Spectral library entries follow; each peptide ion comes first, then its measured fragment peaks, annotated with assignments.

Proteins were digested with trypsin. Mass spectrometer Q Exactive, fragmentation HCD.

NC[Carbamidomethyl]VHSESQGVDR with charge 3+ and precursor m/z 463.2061
101.072   155 "Imm-Q"
102.056   84 "Imm-E"
110.072   356 "Imm-H"
115.795   97
120.081   109
129.066   82
129.103   307
130.087   109
132.077   221
133.043   94 "Imm-C(cam)"
147.113   220
158.093   236 "y1-NH3"
166.061   79
175.119   999 "y1"
189.160   90
215.139   84
223.156   108
234.145   121
237.135   143 "internal-VH"
244.166   99
251.150   239
261.160   113
272.070   159
275.082   93 "b2"
289.096   100
290.146   246 "y2"
372.200   189
389.215   131 "y3"
428.170   384
429.154   128
445.193   723
446.177   410
446.231   772
447.243   155
453.727   130
507.734   180 "y9(2+)"
557.269   327 "y10(2+)"
574.296   115 "y5"
661.327   145 "y6"
877.403   224 "y8"
Match probability: 99%

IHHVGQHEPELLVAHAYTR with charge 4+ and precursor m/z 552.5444
101.072   83 "Imm-Q"
110.072   999 "Imm-H"
120.081   293
136.076   164 "Imm-Y"
166.061   180
175.119   58 "y1"
193.097   71
209.140   59 "internal-HV-CO"
223.156   68 "a2"
227.103   89 "internal-EP"
234.125   85
237.135   59 "internal-HV"
239.115   73 "internal-HE-CO"
251.150   286 "b2"
267.110   74 "internal-HE"
324.169   100 "y5(2+)"
340.188   107 "internal-PEL"
391.216   103
405.216   72 "b7(2+)"
413.191   78
423.905   56 "y11(3+)"
439.235   69 "y3"
451.230   60
469.735   67 "b8(2+)"
510.270   170 "y4"
524.276   92 "y18(4+)"
582.782   60 "b10(2+)"
597.252   63
632.267   64
635.354   264 "y11(2+)"
639.328   98 "b11(2+)"
647.330   188 "y5"
653.005   114 "y17(3+)"
655.618   60
672.355   61 "b6"
688.318   100
695.861   61 "b12(2+)"
718.366   218 "y6"
817.434   152 "y7"
930.518   80 "y8"
Match probability: 99%

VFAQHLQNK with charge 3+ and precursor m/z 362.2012
101.071   147 "Imm-Q"
102.055   65
110.072   250 "Imm-H"
120.081   999 "Imm-F"
127.051   95
129.103   442 "y1-H2O"
130.087   235 "y1-NH3"
136.076   251
145.061   138
147.113   430 "y1"
173.056   238
175.119   126
183.077   62
191.118   165 "internal-FA-CO"
198.088   96
200.103   71 "internal-AQ"
218.150   190
219.114   65 "internal-FA"
219.150   198 "a2"
226.119   63
251.150   68 "internal-HL"
261.156   128 "y2"
320.183   100 "y5(2+)"
337.161   73 "internal-AQH"
344.654   59
345.181   69
365.220   137
372.187   83 "y3-NH3"
375.206   92
375.700   149 "y6-NH3(2+)"
379.212   67 "internal-QHL"
389.214   79 "y3"
419.731   152 "y7(2+)"
480.247   333
493.263   127 "y8(2+)"
502.297   146 "y4"
551.283   162
608.305   133
639.358   243 "y5"
750.393   63 "y6-NH3"
Match probability: 99%